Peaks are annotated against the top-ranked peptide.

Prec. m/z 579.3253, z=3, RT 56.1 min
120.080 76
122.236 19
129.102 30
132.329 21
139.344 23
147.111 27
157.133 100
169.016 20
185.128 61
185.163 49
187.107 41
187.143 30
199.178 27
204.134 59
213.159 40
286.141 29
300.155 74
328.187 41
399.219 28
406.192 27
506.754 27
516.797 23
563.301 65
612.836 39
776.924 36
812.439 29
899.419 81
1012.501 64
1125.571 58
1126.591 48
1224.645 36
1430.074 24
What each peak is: 147.11 y1+, 204.13 y2+, 406.19 y4+, 899.42 y9+, 1012.50 y10+, 506.75 y10++, 563.30 y11++, 1224.65 y12+, 612.84 y12++, 185.13 b2+, 300.16 b3+, 399.22 b4+, 129.10 y1-H2O+, 187.11 y2-NH3+, 157.13 a2+, 185.16 internal VL-CO, 213.16 internal VL, 286.14 internal ADV, 328.19 internal DVL
Ranking:
* LADVLVLLGEHGISDGK - firm, 99%
Formula: C77H130N20O25 | Mass error: +1.4 ppm | Share of listed intensity explained: 68% | Taxon: Caenorhabditis elegans | Stretches of unproven order: L1-A2, G9-I13, S14-D15

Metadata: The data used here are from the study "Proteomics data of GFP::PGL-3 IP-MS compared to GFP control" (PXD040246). Organism(s): Caenorhabditis elegans. Sample conditions: material: embryos; treatment: heat stress (26 °C); extract: GFP-Trap immunoprecipitation. Proteolysis: trypsin. Instrument = Orbitrap Exploris 480; fragmentation = HCD.